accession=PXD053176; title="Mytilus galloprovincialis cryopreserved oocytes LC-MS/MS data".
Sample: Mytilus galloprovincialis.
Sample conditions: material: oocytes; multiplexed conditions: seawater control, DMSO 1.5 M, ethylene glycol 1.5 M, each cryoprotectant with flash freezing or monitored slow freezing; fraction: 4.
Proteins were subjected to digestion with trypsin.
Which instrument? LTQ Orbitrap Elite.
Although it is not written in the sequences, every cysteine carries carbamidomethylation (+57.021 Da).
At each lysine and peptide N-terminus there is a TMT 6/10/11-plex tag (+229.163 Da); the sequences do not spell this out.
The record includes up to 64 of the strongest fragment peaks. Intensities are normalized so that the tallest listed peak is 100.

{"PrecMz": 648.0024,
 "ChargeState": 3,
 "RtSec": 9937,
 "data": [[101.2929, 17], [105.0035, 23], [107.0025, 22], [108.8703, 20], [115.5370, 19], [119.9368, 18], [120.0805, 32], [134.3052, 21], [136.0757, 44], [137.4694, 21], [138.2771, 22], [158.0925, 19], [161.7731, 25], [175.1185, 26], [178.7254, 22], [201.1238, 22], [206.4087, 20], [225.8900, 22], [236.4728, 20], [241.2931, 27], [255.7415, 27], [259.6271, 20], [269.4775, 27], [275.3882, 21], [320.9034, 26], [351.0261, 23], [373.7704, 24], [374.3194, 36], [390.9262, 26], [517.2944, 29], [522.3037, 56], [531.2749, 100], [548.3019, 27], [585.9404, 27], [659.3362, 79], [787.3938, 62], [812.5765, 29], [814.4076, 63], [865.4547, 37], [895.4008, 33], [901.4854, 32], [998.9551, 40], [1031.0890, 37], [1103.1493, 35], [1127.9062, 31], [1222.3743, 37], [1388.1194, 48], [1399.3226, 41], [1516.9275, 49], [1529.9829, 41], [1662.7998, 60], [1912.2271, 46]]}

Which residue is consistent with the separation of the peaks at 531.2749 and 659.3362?
Subtraction gives 128.0613, which matches the residue mass of glutamine (Q) (128.0586).

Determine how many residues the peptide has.
Residue count: 13.

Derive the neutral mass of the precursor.
(m/z − 1.00728) × 3 = 1940.985 Da.

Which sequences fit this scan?
- WDQQLEVYEFSIR, 99%

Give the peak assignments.
120.0805 = F immonium, 136.0757 = Y immonium, 158.0925 = y1-NH3, 175.1185 = y1, 522.3037 = y4, 531.2749 = b2, 659.3362 = b3, 787.3938 = b4, 814.4076 = y6

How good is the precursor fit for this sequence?
Expected m/z 648.0018; deviation +1.0 ppm.

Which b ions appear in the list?
b2, b3 and b4.

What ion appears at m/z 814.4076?
The m/z 814.4076 peak is y6, meaning the last 6 residues (YEFSIR), charge 1+.

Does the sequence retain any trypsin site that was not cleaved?
Count: 0.